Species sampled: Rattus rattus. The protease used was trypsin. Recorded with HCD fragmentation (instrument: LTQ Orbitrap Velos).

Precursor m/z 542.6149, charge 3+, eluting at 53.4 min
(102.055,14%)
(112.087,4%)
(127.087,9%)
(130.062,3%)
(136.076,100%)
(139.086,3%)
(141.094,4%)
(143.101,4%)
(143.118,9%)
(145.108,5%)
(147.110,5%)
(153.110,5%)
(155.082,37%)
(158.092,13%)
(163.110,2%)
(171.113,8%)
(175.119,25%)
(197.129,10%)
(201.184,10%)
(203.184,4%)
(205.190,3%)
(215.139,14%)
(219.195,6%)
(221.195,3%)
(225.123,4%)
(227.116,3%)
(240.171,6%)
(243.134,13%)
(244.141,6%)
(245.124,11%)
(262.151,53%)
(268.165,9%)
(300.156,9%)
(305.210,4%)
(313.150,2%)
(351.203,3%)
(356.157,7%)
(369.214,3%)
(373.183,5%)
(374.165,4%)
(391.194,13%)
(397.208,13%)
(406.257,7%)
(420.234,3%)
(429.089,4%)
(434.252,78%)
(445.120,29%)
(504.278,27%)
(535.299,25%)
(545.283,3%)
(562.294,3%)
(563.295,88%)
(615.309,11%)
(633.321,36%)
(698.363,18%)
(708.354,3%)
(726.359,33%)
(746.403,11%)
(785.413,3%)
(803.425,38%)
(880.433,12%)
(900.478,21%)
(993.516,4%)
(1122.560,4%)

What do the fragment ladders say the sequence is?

The uncharged mass of the precursor at m/z 542.6149 (3+) is 1624.823 Da.

y ions, from the C-terminus, starting at water plus a proton (19.018):
y1 175.119: +156.101 = R
y2 262.151: +87.032 = S
y3 391.194: +129.043 = E
y4 504.278: +113.084 = L/I
y5 633.321: +129.043 = E
y6 746.403: +113.082 = L/I
y7 803.425: +57.022 = G
y8 900.478: +97.053 = P
The gap from the last y ion to the whole peptide (MH+) is 725.35, which corresponds to an unassigned stretch

b-ion series, N-terminus onward, starting at 1.007 (a proton):
b1 434.252: +433.245 = E with the terminal +304.21
b2 563.295: +129.043 = E
b3 726.359: +163.064 = Y
b5 880.433: +154.074 = a gap that fits G + P (order open)
b6 993.516: +113.083 = L/I
b7 1122.560: +129.044 = E

[iTRAQ8plex]-EEYPGIEIESR is the matched peptide, and its calculated mass is 1624.825 Da. The mass differences alone cannot distinguish L from I.

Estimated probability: 99%
Explained peaks: 102.055 immonium E, 112.087 immonium R-NH3, 127.087 internal-PG-CO, 136.076 immonium Y, 143.118 internal-GI-CO, 155.082 internal-PG, 158.092 y1-NH3, 171.113 internal-GI, 175.119 y1, 215.139 internal-IE-CO, 225.123 internal-IE-H2O, 243.134 internal-IE, 244.141 y2-H2O, 245.124 y2-NH3, 262.151 y2, 268.165 internal-PGI, 300.156 internal-GIE, 305.210 tag ion, 373.183 y3-H2O, 374.165 y3-NH3, 391.194 y3, 397.208 internal-PGIE, 406.257 a1, 434.252 b1, 504.278 y4, 535.299 a2, 545.283 b2-H2O, 563.295 b2, 615.309 y5-H2O, 633.321 y5, 698.363 a3, 708.354 b3-H2O, 726.359 b3, 746.403 y6, 785.413 y7-H2O, 803.425 y7, 880.433 b5, 900.478 y8, 993.516 b6, 1122.560 b7